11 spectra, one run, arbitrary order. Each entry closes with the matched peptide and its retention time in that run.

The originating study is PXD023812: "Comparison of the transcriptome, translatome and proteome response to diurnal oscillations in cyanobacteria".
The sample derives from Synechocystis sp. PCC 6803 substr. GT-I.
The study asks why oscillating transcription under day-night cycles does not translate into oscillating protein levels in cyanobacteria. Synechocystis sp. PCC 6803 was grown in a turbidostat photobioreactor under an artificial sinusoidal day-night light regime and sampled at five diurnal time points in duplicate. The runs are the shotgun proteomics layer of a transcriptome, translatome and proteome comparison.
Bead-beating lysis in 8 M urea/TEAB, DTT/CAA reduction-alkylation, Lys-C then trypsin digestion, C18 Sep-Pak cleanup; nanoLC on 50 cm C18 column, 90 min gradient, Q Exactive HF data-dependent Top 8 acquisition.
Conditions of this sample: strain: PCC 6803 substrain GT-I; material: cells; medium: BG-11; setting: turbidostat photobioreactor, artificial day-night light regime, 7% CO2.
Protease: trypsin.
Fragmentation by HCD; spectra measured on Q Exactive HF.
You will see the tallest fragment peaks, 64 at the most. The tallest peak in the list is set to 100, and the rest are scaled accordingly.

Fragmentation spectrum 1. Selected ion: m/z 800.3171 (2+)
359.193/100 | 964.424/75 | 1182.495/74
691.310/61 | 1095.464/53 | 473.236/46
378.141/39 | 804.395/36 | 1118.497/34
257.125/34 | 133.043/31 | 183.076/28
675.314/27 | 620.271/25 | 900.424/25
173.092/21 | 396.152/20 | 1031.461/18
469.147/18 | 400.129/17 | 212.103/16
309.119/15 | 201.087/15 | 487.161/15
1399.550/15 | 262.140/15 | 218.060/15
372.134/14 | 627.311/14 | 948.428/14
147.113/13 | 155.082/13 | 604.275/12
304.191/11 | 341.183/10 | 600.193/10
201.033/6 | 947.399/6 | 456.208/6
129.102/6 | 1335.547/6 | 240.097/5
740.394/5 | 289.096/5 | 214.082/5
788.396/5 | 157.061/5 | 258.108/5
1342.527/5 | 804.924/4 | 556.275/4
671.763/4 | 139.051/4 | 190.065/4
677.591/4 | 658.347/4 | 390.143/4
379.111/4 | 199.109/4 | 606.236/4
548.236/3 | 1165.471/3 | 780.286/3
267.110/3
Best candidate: EAGC(+57.02)SMC(+57.02)LAM(+15.99)NPDK
Confidence: 0.99
Fragment assignments: 147.113 = y1, 262.140 = y2, 359.193 = y3, 473.236 = y4, 620.271 = y5, 691.310 = y6, 804.395 = y7, 964.424 = y8, 1095.464 = y9, 548.236 = y9++, 1182.495 = y10, 1342.527 = y11, 671.763 = y11++, 1399.550 = y12, 201.087 = b2, 258.108 = b3, 129.102 = y1-H2O, 341.183 = y3-H2O, 456.208 = y4-NH3, 556.275 = y5-CH4SO, 627.311 = y6-CH4SO, 740.394 = y7-CH4SO, 900.424 = y8-CH4SO, 947.399 = y8-NH3, 1031.461 = y9-CH4SO, 1118.497 = y10-CH4SO, 1165.471 = y10-NH3, 1335.547 = y12-CH4SO, 183.076 = b2-H2O, 240.097 = b3-H2O, 400.129 = b4-H2O, 487.161 = b5-H2O, 173.092 = a2, 190.065 = internal GC(+57.02)-CO, 212.103 = internal NP, 218.060 = internal GC(+57.02), 289.096 = internal AGC(+57.02), 379.111 = internal C(+57.02)SM, 133.043 = imm C(cam)
RT (min): 28.9

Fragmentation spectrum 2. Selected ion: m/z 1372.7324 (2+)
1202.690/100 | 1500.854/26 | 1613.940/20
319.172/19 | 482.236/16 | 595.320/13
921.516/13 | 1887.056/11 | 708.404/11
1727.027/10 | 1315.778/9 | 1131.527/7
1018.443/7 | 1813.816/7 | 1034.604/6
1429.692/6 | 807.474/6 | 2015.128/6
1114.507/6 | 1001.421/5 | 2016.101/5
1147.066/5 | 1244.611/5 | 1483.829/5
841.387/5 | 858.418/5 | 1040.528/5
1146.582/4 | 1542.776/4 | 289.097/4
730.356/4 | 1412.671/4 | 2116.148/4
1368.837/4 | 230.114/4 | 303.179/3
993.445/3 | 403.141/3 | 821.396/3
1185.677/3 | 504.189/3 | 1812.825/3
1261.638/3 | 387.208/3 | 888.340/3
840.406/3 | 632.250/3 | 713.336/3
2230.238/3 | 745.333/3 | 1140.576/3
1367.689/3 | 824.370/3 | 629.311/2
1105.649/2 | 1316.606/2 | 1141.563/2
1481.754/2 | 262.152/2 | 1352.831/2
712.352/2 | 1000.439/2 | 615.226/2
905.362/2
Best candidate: ILC(+57.02)QNTQC(+57.02)LLQGLPALNVLLYGSR
Confidence: 0.99
Fragment assignments: 262.152 = y2, 319.172 = y3, 482.236 = y4, 595.320 = y5, 708.404 = y6, 807.474 = y7, 921.516 = y8, 1034.604 = y9, 1105.649 = y10, 1202.690 = y11, 1315.778 = y12, 1500.854 = y14, 1613.940 = y15, 1727.027 = y16, 1887.056 = y17, 2015.128 = y18, 2116.148 = y19, 387.208 = b3, 629.311 = b5, 730.356 = b6, 858.418 = b7, 1018.443 = b8, 1131.527 = b9, 1244.611 = b10, 1429.692 = b12, 1542.776 = b13, 1185.677 = y11-NH3, 1483.829 = y14-NH3, 712.352 = b6-H2O, 713.336 = b6-NH3, 840.406 = b7-H2O, 841.387 = b7-NH3, 1000.439 = b8-H2O, 1001.421 = b8-NH3, 1114.507 = b9-NH3, 1412.671 = b12-NH3, 230.114 = internal TQ, 289.097 = internal C(+57.02)Q, 403.141 = internal C(+57.02)QN, 504.189 = internal C(+57.02)QNT
RT (min): 74.0

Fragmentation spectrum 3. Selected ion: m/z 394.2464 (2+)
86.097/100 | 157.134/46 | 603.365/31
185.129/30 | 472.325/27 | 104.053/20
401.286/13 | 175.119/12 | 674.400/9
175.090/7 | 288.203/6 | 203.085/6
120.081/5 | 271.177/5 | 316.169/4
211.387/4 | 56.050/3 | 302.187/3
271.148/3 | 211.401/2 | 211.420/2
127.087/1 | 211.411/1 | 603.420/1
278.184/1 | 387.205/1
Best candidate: LAMALLR
Confidence: 0.99
Fragment assignments: 175.119 = y1, 288.203 = y2, 401.286 = y3, 472.325 = y4, 603.365 = y5, 302.187 = y5++, 674.400 = y6, 185.129 = b2, 316.169 = b3, 387.205 = b4, 271.177 = y2-NH3, 157.134 = a2, 175.090 = internal AM-CO, 203.085 = internal AM, 86.097 = imm L/I, 104.053 = imm M
RT (min): 42.2

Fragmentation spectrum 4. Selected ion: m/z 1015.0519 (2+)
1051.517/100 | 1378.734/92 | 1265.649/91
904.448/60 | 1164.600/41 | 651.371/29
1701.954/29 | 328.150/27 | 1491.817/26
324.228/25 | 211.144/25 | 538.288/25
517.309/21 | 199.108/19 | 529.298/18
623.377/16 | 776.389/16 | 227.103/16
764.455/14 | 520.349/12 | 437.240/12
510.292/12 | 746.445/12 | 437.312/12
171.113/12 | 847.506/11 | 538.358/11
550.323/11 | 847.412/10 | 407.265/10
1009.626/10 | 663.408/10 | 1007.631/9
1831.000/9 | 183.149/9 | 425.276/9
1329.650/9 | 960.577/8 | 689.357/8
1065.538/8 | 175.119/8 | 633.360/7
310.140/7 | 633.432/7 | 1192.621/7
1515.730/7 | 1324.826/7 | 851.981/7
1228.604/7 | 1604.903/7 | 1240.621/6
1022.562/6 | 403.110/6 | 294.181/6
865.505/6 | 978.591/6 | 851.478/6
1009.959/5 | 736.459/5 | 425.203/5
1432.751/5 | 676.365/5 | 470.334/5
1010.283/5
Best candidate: TPEPLILTIFGASGDLTQR
Confidence: 0.99
Fragment assignments: 175.119 = y1, 517.309 = y4, 689.357 = y6, 776.389 = y7, 904.448 = y9, 1051.517 = y10, 1164.600 = y11, 1265.649 = y12, 1378.734 = y13, 1491.817 = y14, 1604.903 = y15, 1701.954 = y16, 851.478 = y16++, 1831.000 = y17, 199.108 = b2, 328.150 = b3, 425.203 = b4, 538.288 = b5, 651.371 = b6, 764.455 = b7, 865.505 = b8, 978.591 = b9, 310.140 = b3-H2O, 633.360 = b6-H2O, 746.445 = b7-H2O, 960.577 = b9-H2O, 171.113 = a2, 510.292 = a5, 623.377 = a6, 736.459 = a7, 183.149 = internal PL-CO, 211.144 = internal PL, 227.103 = internal PE, 324.228 = internal PLI, 437.240 = internal PEPL, 437.312 = internal PLIL, 538.358 = internal PLILT, 550.323 = internal PEPLI, 663.408 = internal PEPLIL, 851.981 = y16++ isotope
RT (min): 70.8

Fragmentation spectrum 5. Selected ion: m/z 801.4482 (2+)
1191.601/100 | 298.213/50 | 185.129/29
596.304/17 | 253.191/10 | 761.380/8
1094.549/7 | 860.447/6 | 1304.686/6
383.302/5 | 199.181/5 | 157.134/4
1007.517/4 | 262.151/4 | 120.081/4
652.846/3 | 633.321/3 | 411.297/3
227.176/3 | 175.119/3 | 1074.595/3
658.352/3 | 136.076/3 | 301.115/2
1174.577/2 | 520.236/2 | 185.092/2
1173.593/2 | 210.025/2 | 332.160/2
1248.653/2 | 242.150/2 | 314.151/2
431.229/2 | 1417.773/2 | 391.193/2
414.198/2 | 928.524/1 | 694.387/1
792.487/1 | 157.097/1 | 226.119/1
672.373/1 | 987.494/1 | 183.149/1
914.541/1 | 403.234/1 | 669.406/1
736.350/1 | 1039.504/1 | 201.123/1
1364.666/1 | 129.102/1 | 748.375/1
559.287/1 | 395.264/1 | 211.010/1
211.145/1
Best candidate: LALLPSFVQIEESR
Confidence: 0.99
Fragment assignments: 175.119 = y1, 262.151 = y2, 391.193 = y3, 520.236 = y4, 633.321 = y5, 761.380 = y6, 860.447 = y7, 1007.517 = y8, 1094.549 = y9, 1191.601 = y10, 596.304 = y10++, 1304.686 = y11, 652.846 = y11++, 1417.773 = y12, 185.129 = b2, 298.213 = b3, 411.297 = b4, 1173.593 = y10-H2O, 1174.577 = y10-NH3, 157.134 = a2, 383.302 = a4, 157.097 = internal PS-CO, 183.149 = internal LP-CO, 185.092 = internal PS, 199.181 = internal LL-CO, 211.145 = internal LP, 227.176 = internal LL, 242.150 = internal QI, 314.151 = internal PSF-H2O, 332.160 = internal PSF, 395.264 = internal ALLP, 431.229 = internal PSFV, 559.287 = internal PSFVQ, 672.373 = internal PSFVQI, 120.081 = imm F
Likely interfering peptide: DGQLIYELPLVNAR [z=2] - 301.115 = b3, 414.198 = b4, 669.406 = y6, 1074.595 = y9
RT (min): 61.5

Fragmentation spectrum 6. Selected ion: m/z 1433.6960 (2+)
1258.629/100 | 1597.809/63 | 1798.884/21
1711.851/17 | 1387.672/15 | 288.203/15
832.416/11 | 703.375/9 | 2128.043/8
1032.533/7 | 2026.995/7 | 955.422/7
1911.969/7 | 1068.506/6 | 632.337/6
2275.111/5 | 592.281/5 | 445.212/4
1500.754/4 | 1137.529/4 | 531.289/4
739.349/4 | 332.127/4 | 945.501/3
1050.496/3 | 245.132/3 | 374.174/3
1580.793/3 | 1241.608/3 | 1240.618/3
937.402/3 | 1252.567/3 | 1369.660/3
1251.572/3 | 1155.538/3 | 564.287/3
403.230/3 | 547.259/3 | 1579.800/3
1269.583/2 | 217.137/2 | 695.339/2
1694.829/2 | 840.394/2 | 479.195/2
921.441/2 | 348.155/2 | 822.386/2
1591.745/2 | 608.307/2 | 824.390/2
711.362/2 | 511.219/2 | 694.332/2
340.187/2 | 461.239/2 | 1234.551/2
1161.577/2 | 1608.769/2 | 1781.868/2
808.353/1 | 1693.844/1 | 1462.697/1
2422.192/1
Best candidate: LMEAFFTDLSNPLEPESIEATQDLR
Confidence: 0.99
Fragment assignments: 288.203 = y2, 403.230 = y3, 531.289 = y4, 632.337 = y5, 703.375 = y6, 832.416 = y7, 945.501 = y8, 1032.533 = y9, 1161.577 = y10, 1258.629 = y11, 1387.672 = y12, 1500.754 = y13, 1597.809 = y14, 1711.851 = y15, 1798.884 = y16, 1911.969 = y17, 2026.995 = y18, 2128.043 = y19, 2275.111 = y20, 2422.192 = y21, 245.132 = b2, 374.174 = b3, 445.212 = b4, 592.281 = b5, 739.349 = b6, 840.394 = b7, 955.422 = b8, 1068.506 = b9, 1155.538 = b10, 1269.583 = b11, 1608.769 = b14, 1240.618 = y11-H2O, 1241.608 = y11-NH3, 1369.660 = y12-H2O, 1579.800 = y14-H2O, 1580.793 = y14-NH3, 1693.844 = y15-H2O, 1694.829 = y15-NH3, 1781.868 = y16-NH3, 822.386 = b7-H2O, 1050.496 = b9-H2O, 1137.529 = b10-H2O, 1251.572 = b11-H2O, 1252.567 = b11-NH3, 1462.697 = b13-NH3, 1591.745 = b14-NH3, 217.137 = a2, 564.287 = a5, 332.127 = internal MEA, 340.187 = internal PLE, 348.155 = internal EAF, 479.195 = internal MEAF, 511.219 = internal FFTD
RT (min): 70.0

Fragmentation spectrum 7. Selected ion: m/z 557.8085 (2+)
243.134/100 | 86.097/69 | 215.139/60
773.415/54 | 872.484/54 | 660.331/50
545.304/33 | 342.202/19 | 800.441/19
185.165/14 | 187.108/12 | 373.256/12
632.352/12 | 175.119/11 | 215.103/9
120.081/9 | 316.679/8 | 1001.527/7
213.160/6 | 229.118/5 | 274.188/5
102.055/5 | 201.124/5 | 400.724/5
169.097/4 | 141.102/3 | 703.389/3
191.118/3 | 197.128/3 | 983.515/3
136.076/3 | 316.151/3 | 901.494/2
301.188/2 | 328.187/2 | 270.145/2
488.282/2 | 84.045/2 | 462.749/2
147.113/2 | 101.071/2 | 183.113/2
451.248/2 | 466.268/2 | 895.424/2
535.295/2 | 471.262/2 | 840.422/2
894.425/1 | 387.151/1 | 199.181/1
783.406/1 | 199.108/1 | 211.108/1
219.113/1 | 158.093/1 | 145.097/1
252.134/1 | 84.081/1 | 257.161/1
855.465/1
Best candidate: LEVLDGDVVR
Confidence: 0.99
Fragment assignments: 175.119 = y1, 274.188 = y2, 373.256 = y3, 488.282 = y4, 545.304 = y5, 660.331 = y6, 773.415 = y7, 872.484 = y8, 1001.527 = y9, 243.134 = b2, 342.202 = b3, 158.093 = y1-NH3, 257.161 = y2-NH3, 855.465 = y8-NH3, 983.515 = y9-H2O, 215.139 = a2, 185.165 = internal VL-CO, 187.108 = internal DV-CO, 201.124 = internal EV-CO, 211.108 = internal EV-H2O, 213.160 = internal VL, 215.103 = internal DV, 229.118 = internal EV, 328.187 = internal VLD, 387.151 = internal DGDV, 84.045 = imm E-H2O, 86.097 = imm L/I, 102.055 = imm E
RT (min): 40.9

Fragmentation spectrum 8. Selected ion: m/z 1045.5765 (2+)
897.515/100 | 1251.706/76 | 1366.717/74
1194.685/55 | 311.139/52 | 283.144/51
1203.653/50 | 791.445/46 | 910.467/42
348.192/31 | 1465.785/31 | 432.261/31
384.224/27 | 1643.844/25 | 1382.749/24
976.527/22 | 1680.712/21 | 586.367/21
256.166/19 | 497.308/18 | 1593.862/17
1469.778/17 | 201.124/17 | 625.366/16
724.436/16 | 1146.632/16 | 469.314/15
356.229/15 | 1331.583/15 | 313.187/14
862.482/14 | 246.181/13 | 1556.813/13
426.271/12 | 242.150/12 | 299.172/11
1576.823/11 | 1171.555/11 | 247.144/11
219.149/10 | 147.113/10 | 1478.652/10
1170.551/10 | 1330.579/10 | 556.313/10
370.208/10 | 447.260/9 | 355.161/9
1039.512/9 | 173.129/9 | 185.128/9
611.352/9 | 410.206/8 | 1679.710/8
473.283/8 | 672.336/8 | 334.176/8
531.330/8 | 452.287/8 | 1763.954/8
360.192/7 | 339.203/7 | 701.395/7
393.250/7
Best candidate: LAAAGLQVYGGINAPYVWVK
Confidence: 0.99
Fragment assignments: 147.113 = y1, 246.181 = y2, 432.261 = y3, 531.330 = y4, 791.445 = y6, 862.482 = y7, 976.527 = y8, 1146.632 = y10, 1203.653 = y11, 1366.717 = y12, 1465.785 = y13, 1763.954 = y16, 185.128 = b2, 256.166 = b3, 384.224 = b5, 497.308 = b6, 625.366 = b7, 724.436 = b8, 1576.823 = y14-NH3, 356.229 = a5, 469.314 = a6, 242.150 = internal AGL, 299.172 = internal GLQ, 313.187 = internal AAGL, 360.192 = internal PYV, 370.208 = internal AGLQ
Likely interfering peptide: TVFVSSSMGPSIPVDINALR [z=2] - 201.124 = b2, 348.192 = b3, 447.260 = b4, 473.283 = y4, 586.367 = y5, 701.395 = y6, 897.515 = y8, 1194.685 = y11, 1251.706 = y12, 1382.749 = y13, 1469.778 = y14, 1556.813 = y15, 1643.844 = y16
RT (min): 59.3

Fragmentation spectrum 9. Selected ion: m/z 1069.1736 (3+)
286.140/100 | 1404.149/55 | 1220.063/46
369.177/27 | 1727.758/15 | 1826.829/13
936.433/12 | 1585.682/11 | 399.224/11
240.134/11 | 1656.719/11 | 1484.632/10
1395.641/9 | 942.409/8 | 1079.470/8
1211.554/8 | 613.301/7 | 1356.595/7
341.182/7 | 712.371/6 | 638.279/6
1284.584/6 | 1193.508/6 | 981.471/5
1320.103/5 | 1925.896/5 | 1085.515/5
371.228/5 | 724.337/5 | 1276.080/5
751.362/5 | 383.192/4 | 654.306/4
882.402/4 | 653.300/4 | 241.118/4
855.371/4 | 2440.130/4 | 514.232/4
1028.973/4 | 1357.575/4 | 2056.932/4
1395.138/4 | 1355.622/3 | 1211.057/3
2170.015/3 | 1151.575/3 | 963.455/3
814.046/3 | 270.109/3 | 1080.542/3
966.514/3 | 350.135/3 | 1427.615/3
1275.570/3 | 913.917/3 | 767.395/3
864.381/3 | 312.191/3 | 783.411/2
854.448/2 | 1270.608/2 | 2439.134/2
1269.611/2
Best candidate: DVALPAAEPGDIMVVAATGAYNHSMASNYNR
Confidence: 0.99
Fragment assignments: 653.300 = y5, 724.337 = y6, 855.371 = y7, 942.409 = y8, 1079.470 = y9, 1193.508 = y10, 1427.615 = y12, 1484.632 = y13, 1585.682 = y14, 1656.719 = y15, 1727.758 = y16, 864.381 = y16++, 1826.829 = y17, 913.917 = y17++, 1925.896 = y18, 963.455 = y18++, 2056.932 = y19, 1028.973 = y19++, 2170.015 = y20, 1085.515 = y20++, 2439.134 = y23, 1220.063 = y23++, 1284.584 = y24++, 1320.103 = y25++, 1355.622 = y26++, 1404.149 = y27++, 286.140 = b3, 399.224 = b4, 767.395 = b8, 1211.057 = y23-H2O++, 1211.554 = y23-NH3++, 1275.570 = y24-H2O++, 1276.080 = y24-NH3++, 1395.138 = y27-H2O++, 1395.641 = y27-NH3++, 371.228 = a4, 240.134 = internal PAA, 270.109 = internal PGD, 369.177 = internal PAAE, 383.192 = internal PGDI, 514.232 = internal PGDIM, 613.301 = internal PGDIMV, 2440.130 = y23 isotope
RT (min): 57.9

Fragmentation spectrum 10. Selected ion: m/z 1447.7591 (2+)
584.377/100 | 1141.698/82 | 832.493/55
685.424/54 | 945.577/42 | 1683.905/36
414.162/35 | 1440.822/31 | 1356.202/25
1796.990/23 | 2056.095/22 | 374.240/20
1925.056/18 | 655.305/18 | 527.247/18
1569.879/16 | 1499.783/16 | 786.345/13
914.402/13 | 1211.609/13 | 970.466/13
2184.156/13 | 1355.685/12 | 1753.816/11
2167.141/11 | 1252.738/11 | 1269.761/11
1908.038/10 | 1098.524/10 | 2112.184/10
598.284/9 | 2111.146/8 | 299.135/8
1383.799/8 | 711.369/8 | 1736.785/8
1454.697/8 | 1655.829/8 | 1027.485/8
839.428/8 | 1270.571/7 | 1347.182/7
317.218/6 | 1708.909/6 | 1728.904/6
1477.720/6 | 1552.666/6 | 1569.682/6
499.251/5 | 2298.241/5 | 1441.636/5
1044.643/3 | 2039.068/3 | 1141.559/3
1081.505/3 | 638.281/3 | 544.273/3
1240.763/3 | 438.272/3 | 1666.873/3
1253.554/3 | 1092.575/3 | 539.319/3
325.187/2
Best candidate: ALPSNDIQMQLNEGNQPVIFTPLGGLK
Confidence: 0.99
Fragment assignments: 317.218 = y3, 374.240 = y4, 584.377 = y6, 685.424 = y7, 832.493 = y8, 945.577 = y9, 1044.643 = y10, 1141.698 = y11, 1269.761 = y12, 1383.799 = y13, 1440.822 = y14, 1683.905 = y16, 1796.990 = y17, 1925.056 = y18, 2056.095 = y19, 2184.156 = y20, 1092.575 = y20++, 1355.685 = y25++, 598.284 = b6, 711.369 = b7, 839.428 = b8, 970.466 = b9, 1098.524 = b10, 1211.609 = b11, 1454.697 = b13, 1753.816 = b16, 1252.738 = y12-NH3, 1666.873 = y16-NH3, 1908.038 = y18-NH3, 2039.068 = y19-NH3, 1347.182 = y25-NH3++, 1081.505 = b10-NH3, 1736.785 = b16-NH3, 299.135 = internal PSN, 325.187 = internal QPV, 414.162 = internal PSND, 438.272 = internal QPVI, 527.247 = internal PSNDI, 655.305 = internal PSNDIQ
RT (min): 62.6

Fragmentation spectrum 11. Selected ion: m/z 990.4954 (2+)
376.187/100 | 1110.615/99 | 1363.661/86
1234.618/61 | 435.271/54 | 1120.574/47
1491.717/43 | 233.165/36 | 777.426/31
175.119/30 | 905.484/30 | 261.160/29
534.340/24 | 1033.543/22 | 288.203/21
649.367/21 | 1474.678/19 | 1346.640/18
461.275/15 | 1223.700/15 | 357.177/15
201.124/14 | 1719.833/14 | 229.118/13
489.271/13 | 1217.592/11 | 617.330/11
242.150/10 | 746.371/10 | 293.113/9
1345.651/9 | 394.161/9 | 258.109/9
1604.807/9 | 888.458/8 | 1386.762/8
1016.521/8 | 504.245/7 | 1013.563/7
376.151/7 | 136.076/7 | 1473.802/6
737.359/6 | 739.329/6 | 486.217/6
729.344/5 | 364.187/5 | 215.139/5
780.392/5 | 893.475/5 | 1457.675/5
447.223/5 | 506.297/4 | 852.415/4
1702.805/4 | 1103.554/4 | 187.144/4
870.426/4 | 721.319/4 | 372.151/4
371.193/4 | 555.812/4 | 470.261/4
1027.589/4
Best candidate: FLDLQENSQQQDVFLR
Confidence: 0.99
Fragment assignments: 175.119 = y1, 288.203 = y2, 435.271 = y3, 534.340 = y4, 649.367 = y5, 777.426 = y6, 905.484 = y7, 1033.543 = y8, 1120.574 = y9, 1234.618 = y10, 1363.661 = y11, 1491.717 = y12, 1604.807 = y13, 1719.833 = y14, 261.160 = b2, 376.187 = b3, 489.271 = b4, 617.330 = b5, 746.371 = b6, 888.458 = y7-NH3, 1016.521 = y8-NH3, 1103.554 = y9-NH3, 1217.592 = y10-NH3, 1345.651 = y11-H2O, 1346.640 = y11-NH3, 737.359 = y12-H2O++, 1702.805 = y14-NH3, 729.344 = b6-NH3, 233.165 = a2, 461.275 = a4, 201.124 = internal LD-CO, 229.118 = internal LD, 242.150 = internal LQ, 258.109 = internal QE, 357.177 = internal DLQ, 371.193 = internal LQE, 372.151 = internal QEN, 470.261 = internal LDLQ, 486.217 = internal DLQE
Likely interfering peptide: YETLSYLPPLTDQQIAK [z=2] - 293.113 = b2, 394.161 = b3, 870.426 = b7, 1013.563 = y9, 1110.615 = y10, 1223.700 = y11, 1386.762 = y12, 1473.802 = y13
RT (min): 52.7